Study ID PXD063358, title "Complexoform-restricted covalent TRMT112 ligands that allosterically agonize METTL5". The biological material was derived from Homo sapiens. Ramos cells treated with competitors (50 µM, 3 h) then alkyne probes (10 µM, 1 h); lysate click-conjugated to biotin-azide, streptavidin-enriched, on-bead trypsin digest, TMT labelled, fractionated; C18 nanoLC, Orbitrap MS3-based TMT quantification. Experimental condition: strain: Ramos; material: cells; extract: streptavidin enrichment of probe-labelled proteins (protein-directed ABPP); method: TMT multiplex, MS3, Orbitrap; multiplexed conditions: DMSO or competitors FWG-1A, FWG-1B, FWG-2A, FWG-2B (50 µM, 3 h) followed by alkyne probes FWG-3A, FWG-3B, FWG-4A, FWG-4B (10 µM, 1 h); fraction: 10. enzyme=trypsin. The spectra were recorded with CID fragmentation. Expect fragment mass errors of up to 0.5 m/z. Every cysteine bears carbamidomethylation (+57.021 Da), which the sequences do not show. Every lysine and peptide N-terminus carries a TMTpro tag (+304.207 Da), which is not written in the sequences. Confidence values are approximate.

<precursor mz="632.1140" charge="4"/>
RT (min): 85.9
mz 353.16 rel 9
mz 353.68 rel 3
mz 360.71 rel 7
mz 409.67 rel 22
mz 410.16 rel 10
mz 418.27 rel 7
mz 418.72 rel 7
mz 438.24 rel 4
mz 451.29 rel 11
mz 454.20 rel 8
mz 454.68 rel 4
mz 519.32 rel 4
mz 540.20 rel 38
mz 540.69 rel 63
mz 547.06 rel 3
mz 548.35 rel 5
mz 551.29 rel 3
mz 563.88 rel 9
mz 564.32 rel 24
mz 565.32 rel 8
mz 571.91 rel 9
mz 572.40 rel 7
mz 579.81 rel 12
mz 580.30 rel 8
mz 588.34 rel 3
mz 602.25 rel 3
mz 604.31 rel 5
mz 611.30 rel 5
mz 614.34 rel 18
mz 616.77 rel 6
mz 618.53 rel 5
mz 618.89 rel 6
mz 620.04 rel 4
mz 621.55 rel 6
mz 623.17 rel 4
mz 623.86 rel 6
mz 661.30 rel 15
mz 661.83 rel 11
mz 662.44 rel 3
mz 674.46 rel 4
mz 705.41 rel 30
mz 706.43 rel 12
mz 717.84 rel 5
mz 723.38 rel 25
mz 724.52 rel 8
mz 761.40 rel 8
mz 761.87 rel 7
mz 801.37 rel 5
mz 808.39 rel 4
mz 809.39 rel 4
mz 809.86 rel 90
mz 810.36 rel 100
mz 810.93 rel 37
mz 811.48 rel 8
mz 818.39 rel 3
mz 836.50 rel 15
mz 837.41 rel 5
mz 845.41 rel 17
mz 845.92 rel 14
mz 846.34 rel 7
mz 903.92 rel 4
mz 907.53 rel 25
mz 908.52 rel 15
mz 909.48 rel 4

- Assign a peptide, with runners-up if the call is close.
  1. IFASIAPSIYGHEDIKR 99%

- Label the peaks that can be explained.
  540.69,y11+++
564.32,y12+++
579.81,y7++
661.30,y8++
705.41,b4-H2O+
706.43,b4-H2O+ iso1
723.38,b4+
724.52,b4+ iso1
810.36,y11++
836.50,b5+
837.41,b5+ iso1
845.41,y12++
907.53,b6+
908.52,b6+ iso1

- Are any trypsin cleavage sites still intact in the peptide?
  n = 1; after K16.

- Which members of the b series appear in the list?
  b4, b5 and b6.

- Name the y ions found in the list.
  y7, y8, y11 and y12.

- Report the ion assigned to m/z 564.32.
  m/z 564.32: y12+++, the last 12 residues (APSIYGHEDIKR), charge 3+.